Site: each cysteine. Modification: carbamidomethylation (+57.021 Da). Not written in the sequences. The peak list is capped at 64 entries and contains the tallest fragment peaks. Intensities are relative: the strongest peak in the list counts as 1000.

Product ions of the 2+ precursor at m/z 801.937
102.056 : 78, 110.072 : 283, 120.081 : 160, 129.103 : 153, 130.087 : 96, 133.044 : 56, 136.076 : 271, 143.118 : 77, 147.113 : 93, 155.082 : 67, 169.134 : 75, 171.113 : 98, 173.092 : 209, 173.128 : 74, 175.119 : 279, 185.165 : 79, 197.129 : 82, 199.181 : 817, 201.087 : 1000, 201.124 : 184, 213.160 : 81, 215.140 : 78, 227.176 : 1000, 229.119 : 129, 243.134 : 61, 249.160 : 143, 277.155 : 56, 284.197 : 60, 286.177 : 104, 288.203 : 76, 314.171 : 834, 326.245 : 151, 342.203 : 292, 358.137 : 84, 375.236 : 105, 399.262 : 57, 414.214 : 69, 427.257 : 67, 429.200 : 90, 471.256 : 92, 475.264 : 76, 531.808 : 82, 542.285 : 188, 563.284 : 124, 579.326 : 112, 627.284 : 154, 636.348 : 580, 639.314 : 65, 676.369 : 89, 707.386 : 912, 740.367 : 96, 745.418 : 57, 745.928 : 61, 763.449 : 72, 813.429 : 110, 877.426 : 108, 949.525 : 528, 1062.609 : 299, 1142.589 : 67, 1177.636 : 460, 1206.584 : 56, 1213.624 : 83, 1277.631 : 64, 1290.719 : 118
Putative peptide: ILVATDIHLGFM[+15.9949]EK 0.90
PTMs: oxidation on M12
Matched intensity: 31%
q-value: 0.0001
Observed mass: 1601.859 Da
Order taken from the database: T5-I7, G10-E13
Labelled peaks: 102.056 is imm. E, 110.072 is imm. H, 120.081 is imm. F, 129.103 is y1-H2O, 130.087 is y1-NH3, 147.113 is y1, 199.181 is a2, 227.176 is b2, 284.197 is internal-LVA, 326.245 is b3, 563.284 is y5-CH4SO, 627.284 is y5, 639.314 is y11^2, 676.369 is y6-CH4SO, 740.367 is y6, 813.429 is y7-CH4SO, 877.426 is y7, 1142.589 is y10-CH4SO, 1206.584 is y10, 1213.624 is y11-CH4SO, 1277.631 is y11

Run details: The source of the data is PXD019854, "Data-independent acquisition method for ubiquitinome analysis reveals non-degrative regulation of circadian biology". The sample under study is from Homo sapiens. The protease used was trypsin. Spectra from Q Exactive, fragmentation method HCD.